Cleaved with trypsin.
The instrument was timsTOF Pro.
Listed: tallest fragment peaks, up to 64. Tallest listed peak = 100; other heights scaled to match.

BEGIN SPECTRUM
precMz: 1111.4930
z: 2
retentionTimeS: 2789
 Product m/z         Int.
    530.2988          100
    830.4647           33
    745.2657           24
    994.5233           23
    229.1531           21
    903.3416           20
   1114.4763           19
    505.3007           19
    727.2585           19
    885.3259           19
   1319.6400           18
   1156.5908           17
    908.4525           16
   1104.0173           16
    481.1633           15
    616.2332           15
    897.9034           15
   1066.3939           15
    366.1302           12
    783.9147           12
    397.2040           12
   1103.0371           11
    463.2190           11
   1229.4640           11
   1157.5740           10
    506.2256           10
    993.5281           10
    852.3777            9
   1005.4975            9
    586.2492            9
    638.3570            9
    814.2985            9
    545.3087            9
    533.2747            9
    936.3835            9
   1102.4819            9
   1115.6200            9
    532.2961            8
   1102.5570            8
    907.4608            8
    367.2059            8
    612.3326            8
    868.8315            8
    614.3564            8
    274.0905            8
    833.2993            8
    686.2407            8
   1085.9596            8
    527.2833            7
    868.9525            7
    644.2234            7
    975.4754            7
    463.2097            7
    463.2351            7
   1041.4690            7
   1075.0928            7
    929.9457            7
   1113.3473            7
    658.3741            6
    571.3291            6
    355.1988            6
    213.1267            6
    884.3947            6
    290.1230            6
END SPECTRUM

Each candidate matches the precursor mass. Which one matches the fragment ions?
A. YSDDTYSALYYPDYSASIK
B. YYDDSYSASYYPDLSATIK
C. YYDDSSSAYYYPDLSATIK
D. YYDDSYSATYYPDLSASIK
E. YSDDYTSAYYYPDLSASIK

YSDDYTSAYYYPDLSASIK, labeled E. Matching the b and y ions to the spectrum gives 6 for A, 1 for B, 1 for C, 7 for D and 12 for E.

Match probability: 99%
Fragment ions:
b(3)	366.1302
b(4)	481.1633
y(5)	505.3007
b(5)	644.2234
b(6)-H2O	727.2585
b(6)	745.2657
b(7)-H2O	814.2985
y(8)	830.4647
b(8)-H2O	885.3259
b(8)	903.3416
y(9)	993.5281
b(9)	1066.3939
precursor-H2O²⁺	1102.4819
y(10)	1156.5908
b(10)	1229.4640
y(11)	1319.6400